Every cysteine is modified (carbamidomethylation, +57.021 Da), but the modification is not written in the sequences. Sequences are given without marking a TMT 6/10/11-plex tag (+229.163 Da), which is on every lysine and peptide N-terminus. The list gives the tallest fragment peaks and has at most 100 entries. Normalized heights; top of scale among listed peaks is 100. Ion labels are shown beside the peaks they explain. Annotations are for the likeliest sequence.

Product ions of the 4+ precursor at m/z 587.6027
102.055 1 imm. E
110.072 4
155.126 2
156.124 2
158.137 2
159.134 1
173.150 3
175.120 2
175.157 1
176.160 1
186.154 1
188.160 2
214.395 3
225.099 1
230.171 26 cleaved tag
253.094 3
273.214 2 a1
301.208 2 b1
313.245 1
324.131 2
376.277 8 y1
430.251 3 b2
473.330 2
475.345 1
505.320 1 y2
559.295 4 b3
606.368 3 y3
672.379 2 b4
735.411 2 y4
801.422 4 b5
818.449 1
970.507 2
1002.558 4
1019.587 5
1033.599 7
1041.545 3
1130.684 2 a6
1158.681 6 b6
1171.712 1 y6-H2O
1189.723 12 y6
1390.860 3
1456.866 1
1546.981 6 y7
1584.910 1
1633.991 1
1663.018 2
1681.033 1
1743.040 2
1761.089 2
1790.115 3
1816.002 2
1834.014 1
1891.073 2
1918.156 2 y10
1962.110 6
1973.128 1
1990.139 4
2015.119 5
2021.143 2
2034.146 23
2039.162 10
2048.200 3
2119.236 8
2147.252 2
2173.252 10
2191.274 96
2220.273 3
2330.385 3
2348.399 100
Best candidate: AEELEKPKETEK [90%]
Modified residues: only the fixed ones
Calculated monoisotopic mass: 2346.3818 Da
Mass error: -0.0 ppm
Bonds covered: 10 of 11
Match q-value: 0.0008
From protein: Craniofacial development protein 1 (CFDP1, Q9UEE9)
Organism: Homo sapiens
Measured neutral mass: 2346.382 Da
Residues whose order the peaks leave open: P7-K8

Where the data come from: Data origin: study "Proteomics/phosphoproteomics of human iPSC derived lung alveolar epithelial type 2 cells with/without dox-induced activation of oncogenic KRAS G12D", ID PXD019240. The sample was taken from Homo sapiens. Conditions of this sample: strain: iPSC line with NKX2-1 GFP and SFTPC tdTomato reporters; material: iPSC-derived alveolar epithelial type 2 cells; genotype: doxycycline-inducible KRAS G12D in AAVS1; extract: whole proteome; tmt mix: doxycycline vs vehicle. Protease for the digest: trypsin. Which instrument? Q Exactive HF-X. Peaks come from MaxQuant's processed lists, in which most multiply charged fragments are given as 1+.